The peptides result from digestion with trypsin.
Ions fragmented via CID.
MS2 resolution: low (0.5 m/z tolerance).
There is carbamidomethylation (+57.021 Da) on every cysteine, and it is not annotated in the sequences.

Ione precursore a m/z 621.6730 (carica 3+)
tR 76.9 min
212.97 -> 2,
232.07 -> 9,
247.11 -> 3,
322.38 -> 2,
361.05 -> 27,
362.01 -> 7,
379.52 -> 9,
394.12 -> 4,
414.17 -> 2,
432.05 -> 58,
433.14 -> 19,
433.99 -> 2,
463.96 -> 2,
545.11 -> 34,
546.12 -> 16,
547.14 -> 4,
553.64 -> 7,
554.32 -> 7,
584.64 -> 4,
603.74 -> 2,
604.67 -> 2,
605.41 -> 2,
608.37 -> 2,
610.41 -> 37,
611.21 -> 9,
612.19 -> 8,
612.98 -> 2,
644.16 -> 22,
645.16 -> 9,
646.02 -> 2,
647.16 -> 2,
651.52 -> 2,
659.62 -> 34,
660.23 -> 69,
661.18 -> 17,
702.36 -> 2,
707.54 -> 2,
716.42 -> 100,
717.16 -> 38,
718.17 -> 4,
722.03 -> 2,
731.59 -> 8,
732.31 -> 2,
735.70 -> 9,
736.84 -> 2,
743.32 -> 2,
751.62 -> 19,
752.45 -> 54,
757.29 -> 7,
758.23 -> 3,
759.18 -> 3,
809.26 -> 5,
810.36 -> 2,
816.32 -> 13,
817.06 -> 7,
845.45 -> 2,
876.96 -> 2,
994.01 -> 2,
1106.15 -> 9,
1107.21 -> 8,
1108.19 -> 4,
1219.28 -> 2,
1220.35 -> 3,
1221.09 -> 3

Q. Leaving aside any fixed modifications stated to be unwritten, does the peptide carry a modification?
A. No, nothing to report.

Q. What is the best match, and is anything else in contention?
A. FVFPETNTGIIVLAEGR (99%)

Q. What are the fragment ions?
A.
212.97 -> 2 n/a,
232.07 -> 9 y2,
247.11 -> 3 b2,
322.38 -> 2 n/a,
361.05 -> 27 y3,
362.01 -> 7 y3 13C,
379.52 -> 9 y7 2+,
394.12 -> 4 b3,
414.17 -> 2 n/a,
432.05 -> 58 y4,
433.14 -> 19 y4 13C,
433.99 -> 2 n/a,
463.96 -> 2 n/a,
545.11 -> 34 y5,
546.12 -> 16 y5 13C,
547.14 -> 4 n/a,
553.64 -> 7 b10 2+,
554.32 -> 7 n/a,
584.64 -> 4 n/a,
603.74 -> 2 n/a,
604.67 -> 2 n/a,
605.41 -> 2 n/a,
608.37 -> 2 n/a,
610.41 -> 37 b11 2+,
611.21 -> 9 n/a,
612.19 -> 8 n/a,
612.98 -> 2 n/a,
644.16 -> 22 y6,
645.16 -> 9 y6 13C,
646.02 -> 2 n/a,
647.16 -> 2 n/a,
651.52 -> 2 n/a,
659.62 -> 34 n/a,
660.23 -> 69 b12 2+,
661.18 -> 17 n/a,
702.36 -> 2 n/a,
707.54 -> 2 n/a,
716.42 -> 100 b13 2+,
717.16 -> 38 n/a,
718.17 -> 4 n/a,
722.03 -> 2 n/a,
731.59 -> 8 n/a,
732.31 -> 2 n/a,
735.70 -> 9 y14 2+,
736.84 -> 2 n/a,
743.32 -> 2 n/a,
751.62 -> 19 b14 2+,
752.45 -> 54 n/a,
757.29 -> 7 y7,
758.23 -> 3 y7 13C,
759.18 -> 3 n/a,
809.26 -> 5 n/a,
810.36 -> 2 n/a,
816.32 -> 13 b15 2+,
817.06 -> 7 n/a,
845.45 -> 2 n/a,
876.96 -> 2 n/a,
994.01 -> 2 n/a,
1106.15 -> 9 n/a,
1107.21 -> 8 n/a,
1108.19 -> 4 n/a,
1219.28 -> 2 n/a,
1220.35 -> 3 n/a,
1221.09 -> 3 n/a